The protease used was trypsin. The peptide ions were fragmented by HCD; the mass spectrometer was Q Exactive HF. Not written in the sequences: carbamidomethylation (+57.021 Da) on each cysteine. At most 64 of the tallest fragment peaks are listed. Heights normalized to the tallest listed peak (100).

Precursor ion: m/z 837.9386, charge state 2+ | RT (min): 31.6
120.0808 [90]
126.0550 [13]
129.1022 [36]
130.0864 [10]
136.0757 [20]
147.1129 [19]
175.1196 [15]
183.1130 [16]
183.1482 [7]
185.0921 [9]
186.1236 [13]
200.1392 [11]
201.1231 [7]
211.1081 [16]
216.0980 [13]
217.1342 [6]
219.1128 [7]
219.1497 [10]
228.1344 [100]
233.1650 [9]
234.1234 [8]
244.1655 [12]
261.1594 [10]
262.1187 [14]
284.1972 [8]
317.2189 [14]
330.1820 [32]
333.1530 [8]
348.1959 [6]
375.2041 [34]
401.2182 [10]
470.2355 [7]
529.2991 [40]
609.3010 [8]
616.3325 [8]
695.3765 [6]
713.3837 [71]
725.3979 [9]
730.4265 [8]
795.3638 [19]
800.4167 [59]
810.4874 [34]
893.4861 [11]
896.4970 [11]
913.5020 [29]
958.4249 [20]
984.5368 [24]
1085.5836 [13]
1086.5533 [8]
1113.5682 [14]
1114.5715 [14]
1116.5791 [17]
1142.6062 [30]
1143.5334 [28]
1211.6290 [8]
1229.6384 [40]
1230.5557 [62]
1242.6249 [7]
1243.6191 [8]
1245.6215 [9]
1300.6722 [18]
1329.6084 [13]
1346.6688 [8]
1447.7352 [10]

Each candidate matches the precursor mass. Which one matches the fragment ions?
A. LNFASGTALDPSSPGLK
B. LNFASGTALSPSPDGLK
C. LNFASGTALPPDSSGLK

LNFASGTALSPSPDGLK, option B. Ion matches (b and y): 12 for A, 15 for B and 12 for C.

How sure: secure, 99%
Interpreted peaks: y1 = 147.11, y3 = 317.22, y5 = 529.30, y6 = 616.33, y7 = 713.38, y8 = 800.42, y9 = 913.50, y10 = 984.54, y11 = 1085.58, y12 = 1142.61, y13 = 1229.64, y14 = 1300.67, y15 = 1447.74, b2 = 228.13, b3 = 375.20, y1-H2O = 129.10, y1-NH3 = 130.09, y7-H2O = 695.38, y13-H2O = 1211.63, b2-NH3 = 211.11, a2 = 200.14, LS-H2O internal = 183.11, SP internal = 185.09, LS internal = 201.12, ASG internal = 216.10, FA internal = 219.11, NF-CO internal = 234.12, NF internal = 262.12, F immonium = 120.08